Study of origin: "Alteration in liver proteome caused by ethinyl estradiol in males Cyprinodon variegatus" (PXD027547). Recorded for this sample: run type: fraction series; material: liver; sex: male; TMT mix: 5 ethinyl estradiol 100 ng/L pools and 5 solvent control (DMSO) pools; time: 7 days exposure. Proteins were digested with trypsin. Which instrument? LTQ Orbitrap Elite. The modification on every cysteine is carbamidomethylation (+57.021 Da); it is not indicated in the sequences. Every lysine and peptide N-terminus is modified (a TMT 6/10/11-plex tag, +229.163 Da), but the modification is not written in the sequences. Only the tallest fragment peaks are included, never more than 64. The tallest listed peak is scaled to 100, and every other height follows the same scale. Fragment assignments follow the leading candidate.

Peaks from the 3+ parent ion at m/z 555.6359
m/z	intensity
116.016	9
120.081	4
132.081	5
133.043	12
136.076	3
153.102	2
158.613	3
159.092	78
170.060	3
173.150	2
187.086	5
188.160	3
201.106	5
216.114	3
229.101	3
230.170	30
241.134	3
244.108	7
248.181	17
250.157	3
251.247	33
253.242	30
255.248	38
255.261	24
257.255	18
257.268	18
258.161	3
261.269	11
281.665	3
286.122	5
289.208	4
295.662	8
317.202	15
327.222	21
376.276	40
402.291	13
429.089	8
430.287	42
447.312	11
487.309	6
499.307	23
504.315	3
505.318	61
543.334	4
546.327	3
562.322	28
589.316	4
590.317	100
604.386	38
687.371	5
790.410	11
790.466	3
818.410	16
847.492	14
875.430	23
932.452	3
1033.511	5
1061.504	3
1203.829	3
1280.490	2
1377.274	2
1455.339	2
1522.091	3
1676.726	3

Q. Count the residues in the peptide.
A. It has 10 residues.

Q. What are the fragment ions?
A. 376.276 = y1 +K, 505.318 = y2 +E, 604.386 = y3 +V, 790.466 = y4 +W, 847.492 = y5 +G, 317.202 = b1 +S, 430.287 = b2 +L, 590.317 = b3 +C, 687.371 = b4 +P, 818.410 = b5 +M, 875.430 = b6 +G, 1061.504 = b7 +W, 487.309 = y2-H2O, 289.208 = a1, 402.291 = a2, 562.322 = a3, 1033.511 = a7, 201.106 = internal-PM-CO, 216.114 = internal-GW-CO, 229.101 = internal-PM, 244.108 = internal-GW, 286.122 = internal-PMG, 133.043 = Imm-C(cam), 159.092 = Imm-W, 230.170 = cleaved tag

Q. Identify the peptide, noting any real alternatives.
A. SLCPMGWVEK (near certain, 99%)

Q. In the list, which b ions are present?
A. b1, b2, b3, b4, b5, b6 and b7.

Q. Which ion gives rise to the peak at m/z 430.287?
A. You are looking at b2 at m/z 430.287, which corresponds to the first 2 residues (SL), charge 1+.